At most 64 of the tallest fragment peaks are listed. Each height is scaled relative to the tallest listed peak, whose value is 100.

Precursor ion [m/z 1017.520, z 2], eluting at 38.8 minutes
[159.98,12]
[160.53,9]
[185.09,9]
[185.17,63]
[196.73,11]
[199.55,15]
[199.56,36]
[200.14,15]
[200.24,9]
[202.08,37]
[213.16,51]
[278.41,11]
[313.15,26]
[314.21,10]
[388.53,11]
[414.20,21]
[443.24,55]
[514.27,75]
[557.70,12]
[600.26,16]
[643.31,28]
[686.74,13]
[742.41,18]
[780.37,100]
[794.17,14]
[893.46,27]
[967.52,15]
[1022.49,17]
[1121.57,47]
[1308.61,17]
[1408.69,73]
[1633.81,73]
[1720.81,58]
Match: IVTPSGATADVEIHEAPNGR (0.99)
PTMs: none
Chemical formula: C86H140N26O31
Theoretical neutral mass: 2033.0178 Da
Share of listed intensity explained: 64%
Bond coverage: 9 of 19
Neutral mass: 2033.025 Da
Assigned peaks: 443.24 y4, 514.27 y5, 643.31 y6, 780.37 y7, 893.46 y8, 1121.57 y10, 1408.69 y13, 1720.81 y17, 213.16 b2, 314.21 b3, 185.17 a2, 185.09 int. PS, 313.15 int. PSGA, 414.20 int. PSGAT

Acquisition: This sample is of Schistosoma mansoni origin. Experimental condition: material: esophageal fragment; time: adult, 45 days after mouse infection. Proteins were cut into peptides with trypsin.